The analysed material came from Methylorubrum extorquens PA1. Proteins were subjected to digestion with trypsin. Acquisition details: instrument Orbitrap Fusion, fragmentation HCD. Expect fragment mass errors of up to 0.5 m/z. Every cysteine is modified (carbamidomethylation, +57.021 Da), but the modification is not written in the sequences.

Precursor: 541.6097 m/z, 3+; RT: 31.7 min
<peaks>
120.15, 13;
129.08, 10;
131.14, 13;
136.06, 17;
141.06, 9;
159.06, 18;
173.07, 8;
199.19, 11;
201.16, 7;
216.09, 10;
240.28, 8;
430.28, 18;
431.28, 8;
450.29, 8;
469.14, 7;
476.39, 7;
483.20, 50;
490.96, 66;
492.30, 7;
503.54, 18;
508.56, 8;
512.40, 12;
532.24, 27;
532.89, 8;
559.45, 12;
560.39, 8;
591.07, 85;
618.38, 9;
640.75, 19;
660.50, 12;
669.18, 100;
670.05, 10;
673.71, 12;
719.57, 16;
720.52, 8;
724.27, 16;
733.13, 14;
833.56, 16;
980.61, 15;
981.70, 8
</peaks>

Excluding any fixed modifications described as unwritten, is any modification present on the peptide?
The answer is no.

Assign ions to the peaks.
120.15: immonium F
131.14: a2
141.06: b2-H2O
159.06: b2
483.20: y13-H2O^3
490.96: y8^2
503.54: y4 or b10^2
591.07: y10^2
618.38: y5
640.75: y11^2
669.18: y12^2
719.57: y6
720.52: y6 13C
733.13: y13^2
833.56: y7
980.61: y8
981.70: y8 13C

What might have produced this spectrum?
1. ASQGVTVFNTDKAER [very strong, 99%]

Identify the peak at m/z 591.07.
Ion y10^2 is the peak at m/z 591.07: the last 10 residues (TVFNTDKAER), charge 2+.

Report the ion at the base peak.
m/z 669.18 = y12^2; the last 12 residues (GVTVFNTDKAER), charge 2+.

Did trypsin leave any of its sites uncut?
Yes, 1; the enzyme did not cut after K12.